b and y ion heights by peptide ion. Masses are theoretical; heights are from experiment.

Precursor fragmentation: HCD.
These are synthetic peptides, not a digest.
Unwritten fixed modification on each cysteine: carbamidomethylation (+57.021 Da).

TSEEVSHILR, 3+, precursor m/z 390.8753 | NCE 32
175.1190; 30 <y(1)+>
189.0870; 47 <b(2)+>
269.6766; 31 <y(4)++>
288.2030; 31 <y(2)+>
313.1927; 34 <y(5)++>
362.7269; 15 <y(6)++>
401.2871; 48 <y(3)+>
427.2481; 9 <y(7)++>
491.7694; 4 <y(8)++>
535.2855; 9 <y(9)++>
538.3460; 42 <y(4)+>
546.2406; 2 <b(5)+>
625.3780; 100 <y(5)+>
724.4464; 48 <y(6)+>
853.4890; 33 <y(7)+>
982.5316; 1 <y(8)+>

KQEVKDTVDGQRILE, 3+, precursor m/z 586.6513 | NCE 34
148.0604; 44 <y(1)+>
257.1608; 10 <b(2)+>
261.1445; 12 <y(2)+>
364.7005; 10 <b(6)++>
386.2034; 10 <b(3)+>
415.2243; 12 <b(7)++>
415.7220; 6 <y(7)++>
464.7585; 4 <b(8)++>
465.2562; 4 <y(8)++>
485.2718; 17 <b(4)+>
522.2720; 12 <b(9)++>
530.3297; 4 <y(4)+>
573.2935; 2 <y(10)++>
613.3668; 6 <b(5)+>
637.3409; 8 <y(11)++>
658.3882; 4 <y(5)+>
686.8752; 4 <y(12)++>
692.8626; 4 <b(12)++>
715.4097; 63 <y(6)+>
728.3937; 8 <b(6)+>
749.4046; 4 <b(13)++>
751.3965; 4 <y(13)++>
815.4258; 8 <y(14)++>
829.4414; 4 <b(7)+>
830.4366; 100 <y(7)+>
929.5051; 15 <y(8)+>
1030.5527; 6 <y(9)+>
1145.5797; 8 <y(10)+>

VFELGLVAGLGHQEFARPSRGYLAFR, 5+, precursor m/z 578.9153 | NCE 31
175.1190; 5 <y(1)+>
247.1441; 21 <b(2)+>
376.1867; 8 <b(3)+>
480.9335; 1 <y(12)+++>
533.7933; 2 <y(9)++>
546.2922; 2 <b(5)+>
566.6339; 2 <y(14)+++>
612.3202; 6 <y(15)+++>
631.3273; 23 <y(16)+++>
659.3763; 1 <b(6)+>
669.0220; 8 <y(17)+++>
688.0292; 56 <y(18)+++>
711.7082; 100 <y(19)+++>
720.8966; 2 <y(12)++>
744.7310; 49 <y(20)+++>
782.4257; 7 <y(21)+++>
795.7536; 2 <b(22)+++>
801.4329; 29 <y(22)+++>
839.1276; 8 <y(23)+++>
882.1417; 1 <y(24)+++>
882.4944; 2 <y(7)+>